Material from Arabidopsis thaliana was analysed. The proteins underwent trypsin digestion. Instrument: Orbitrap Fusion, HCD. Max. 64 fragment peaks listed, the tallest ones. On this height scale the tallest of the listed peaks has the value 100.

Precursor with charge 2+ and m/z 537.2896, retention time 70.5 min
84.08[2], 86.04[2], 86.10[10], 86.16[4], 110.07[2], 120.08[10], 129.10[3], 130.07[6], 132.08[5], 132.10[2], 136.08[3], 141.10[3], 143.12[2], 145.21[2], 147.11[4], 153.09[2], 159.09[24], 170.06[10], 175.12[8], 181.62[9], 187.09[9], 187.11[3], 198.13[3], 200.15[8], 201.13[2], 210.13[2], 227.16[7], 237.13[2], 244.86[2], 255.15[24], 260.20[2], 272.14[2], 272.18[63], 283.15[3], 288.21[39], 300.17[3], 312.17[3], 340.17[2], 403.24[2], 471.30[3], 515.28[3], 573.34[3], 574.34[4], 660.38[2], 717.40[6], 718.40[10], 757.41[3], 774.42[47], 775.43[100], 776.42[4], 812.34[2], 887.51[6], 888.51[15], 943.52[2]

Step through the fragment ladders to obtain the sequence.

With a charge of 2+, the precursor at m/z 537.2896 amounts to 1072.565 Da as a neutral molecule.

For the y series, read from the C-terminus and start from water plus a proton (19.018):
y1 175.12: +156.10 = R
y2 288.21: +113.09 = L/I
y3 403.24: +115.03 = D
y5 573.34: +170.10 = possibly A + V, or G + L/I
y6 660.38: +87.04 = S
y7 717.40: +57.02 = G
y8 774.42: +57.02 = G
y9 887.51: +113.09 = L/I
Interval from the last y ion to the full peptide (MH+): 186.06 = W

From these steps alone: WLGGS[170.10]DLR. Leu and Ile weigh the same, so both are written L.

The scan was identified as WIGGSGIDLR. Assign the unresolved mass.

170.10 = GI (calculated 170.106)
Its calculated mass is 1072.567 Da, and the precursor gives 1072.565.

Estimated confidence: 0.99
Annotated peaks: 272.18 = a2, 774.42 = y8, 288.21 = y2, 159.09 = imm W, 86.10 = imm L/I, 175.12 = y1, 717.40 = y7, 887.51 = y9, 573.34 = y5, 300.17 = b2, 660.38 = y6, 403.24 = y3